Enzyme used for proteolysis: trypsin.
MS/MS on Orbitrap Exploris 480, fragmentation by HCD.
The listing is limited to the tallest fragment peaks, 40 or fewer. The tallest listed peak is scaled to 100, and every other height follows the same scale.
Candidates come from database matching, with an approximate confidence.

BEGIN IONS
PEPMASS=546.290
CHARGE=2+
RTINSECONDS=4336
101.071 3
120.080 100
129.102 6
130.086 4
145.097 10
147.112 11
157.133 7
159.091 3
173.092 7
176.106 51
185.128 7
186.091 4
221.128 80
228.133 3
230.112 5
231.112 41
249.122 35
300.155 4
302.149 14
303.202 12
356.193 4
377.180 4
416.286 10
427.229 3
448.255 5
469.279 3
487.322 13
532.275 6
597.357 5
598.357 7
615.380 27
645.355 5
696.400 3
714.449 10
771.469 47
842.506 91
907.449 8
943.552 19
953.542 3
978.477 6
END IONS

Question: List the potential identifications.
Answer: IADFLAEQGK
Est. probability: 99%

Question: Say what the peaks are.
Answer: 147.112 = y1 | 532.275 = y5 | 645.355 = y6 | 907.449 = y8 | 978.477 = y9 | 185.128 = b2 | 300.155 = b3 | 129.102 = y1-H2O | 130.086 = y1-NH3 | 157.133 = a2 | 101.071 = Q immonium | 120.080 = F immonium
Apparently also in the isolation window: FTAGVQALGVK [z=2] - 249.122 = b2 | 303.202 = y3 | 377.180 = b4 | 416.286 = y4 | 487.322 = y5 | 615.380 = y6 | 714.449 = y7 | 771.469 = y8 | 842.506 = y9 | 943.552 = y10